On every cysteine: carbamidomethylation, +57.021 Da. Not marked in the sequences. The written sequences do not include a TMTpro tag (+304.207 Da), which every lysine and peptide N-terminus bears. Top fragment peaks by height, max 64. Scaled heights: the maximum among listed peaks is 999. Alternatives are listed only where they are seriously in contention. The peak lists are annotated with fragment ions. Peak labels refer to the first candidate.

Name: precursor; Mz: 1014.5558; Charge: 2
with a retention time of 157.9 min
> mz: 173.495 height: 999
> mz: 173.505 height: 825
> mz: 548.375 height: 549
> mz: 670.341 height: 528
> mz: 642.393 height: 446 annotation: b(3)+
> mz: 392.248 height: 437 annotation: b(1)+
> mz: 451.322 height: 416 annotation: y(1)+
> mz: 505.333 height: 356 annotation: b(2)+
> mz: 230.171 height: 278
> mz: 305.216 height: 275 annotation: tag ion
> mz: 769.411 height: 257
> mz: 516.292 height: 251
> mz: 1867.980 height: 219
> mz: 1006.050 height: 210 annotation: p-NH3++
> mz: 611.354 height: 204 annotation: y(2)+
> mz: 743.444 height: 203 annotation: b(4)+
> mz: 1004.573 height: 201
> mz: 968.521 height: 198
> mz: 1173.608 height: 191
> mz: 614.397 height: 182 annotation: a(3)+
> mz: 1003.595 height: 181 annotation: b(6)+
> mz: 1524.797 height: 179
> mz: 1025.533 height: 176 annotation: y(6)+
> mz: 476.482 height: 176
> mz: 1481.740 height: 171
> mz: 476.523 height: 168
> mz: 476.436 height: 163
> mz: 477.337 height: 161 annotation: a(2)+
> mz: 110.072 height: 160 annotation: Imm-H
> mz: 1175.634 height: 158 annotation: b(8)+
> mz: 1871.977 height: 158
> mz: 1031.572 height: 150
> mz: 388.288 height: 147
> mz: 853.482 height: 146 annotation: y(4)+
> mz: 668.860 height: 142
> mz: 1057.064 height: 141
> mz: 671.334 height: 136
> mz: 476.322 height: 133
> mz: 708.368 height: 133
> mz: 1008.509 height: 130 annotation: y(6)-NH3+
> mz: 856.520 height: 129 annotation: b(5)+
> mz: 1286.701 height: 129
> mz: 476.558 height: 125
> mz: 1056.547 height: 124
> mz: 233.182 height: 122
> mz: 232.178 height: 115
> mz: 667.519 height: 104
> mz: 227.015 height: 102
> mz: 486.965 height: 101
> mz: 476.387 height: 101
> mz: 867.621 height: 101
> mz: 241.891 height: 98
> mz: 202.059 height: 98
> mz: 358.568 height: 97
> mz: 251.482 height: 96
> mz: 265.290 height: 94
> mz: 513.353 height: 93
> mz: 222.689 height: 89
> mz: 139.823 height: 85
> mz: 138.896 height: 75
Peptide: SLHTLFGDELCK, probability 99%
Modifications: only the fixed ones; Bond coverage: 9 of 11; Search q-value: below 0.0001; Protein's organism: Bos taurus; Precursor neutral mass: 2027.097 Da; Residues whose order the peaks leave open: G7-D8, E9-L10

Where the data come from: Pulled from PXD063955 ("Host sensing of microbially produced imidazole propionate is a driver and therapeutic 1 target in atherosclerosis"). This sample is of Mus musculus origin. Proteins were subjected to digestion with trypsin. Which instrument and fragmentation? Orbitrap Fusion and HCD.